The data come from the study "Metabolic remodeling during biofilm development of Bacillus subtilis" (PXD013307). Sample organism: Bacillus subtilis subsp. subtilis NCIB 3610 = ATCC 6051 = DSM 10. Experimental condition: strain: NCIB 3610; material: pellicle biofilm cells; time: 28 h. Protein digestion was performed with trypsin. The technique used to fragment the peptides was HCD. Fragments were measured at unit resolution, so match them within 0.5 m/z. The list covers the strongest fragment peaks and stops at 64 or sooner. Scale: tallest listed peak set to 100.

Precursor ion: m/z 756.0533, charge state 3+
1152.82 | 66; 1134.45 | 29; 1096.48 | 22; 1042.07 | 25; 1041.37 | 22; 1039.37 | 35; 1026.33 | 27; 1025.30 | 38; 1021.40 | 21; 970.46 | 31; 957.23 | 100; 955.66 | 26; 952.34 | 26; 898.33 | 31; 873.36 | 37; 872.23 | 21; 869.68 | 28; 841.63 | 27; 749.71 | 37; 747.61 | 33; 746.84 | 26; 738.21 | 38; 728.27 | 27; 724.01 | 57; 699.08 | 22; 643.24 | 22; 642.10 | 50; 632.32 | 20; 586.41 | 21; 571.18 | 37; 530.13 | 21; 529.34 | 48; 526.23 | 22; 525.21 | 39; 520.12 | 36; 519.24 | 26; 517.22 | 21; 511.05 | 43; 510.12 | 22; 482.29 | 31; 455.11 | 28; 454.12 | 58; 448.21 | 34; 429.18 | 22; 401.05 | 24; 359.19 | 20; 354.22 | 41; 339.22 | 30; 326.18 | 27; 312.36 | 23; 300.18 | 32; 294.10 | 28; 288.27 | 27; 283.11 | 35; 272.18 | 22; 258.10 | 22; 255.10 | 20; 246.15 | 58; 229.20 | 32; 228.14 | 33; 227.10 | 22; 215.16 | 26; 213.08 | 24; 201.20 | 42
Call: ANPAPPVGPALGQAGVNIMGFC[+57.0215]K [good]
PTMs: carbamidomethylation on C22
Chemical formula: C100H160N28O28S2
Precursor error: -0.8 ppm
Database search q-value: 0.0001
Protein's organism: Bacillus subtilis
Labelled peaks: 454.12 (y3 +FC[+57.0215]K); 511.05 (y4 +G); 642.10 (y5 +M); 1025.30 (y9); 1096.48 (y10 +A); 957.23 (y19(2+)); 1041.37 (y21(2+) +PA); 283.11 (b3 +ANP); 354.22 (b4 +A); 872.23 (b10); 255.10 (a3); 643.24 (y5 M+1); 1026.33 (y9 M+1)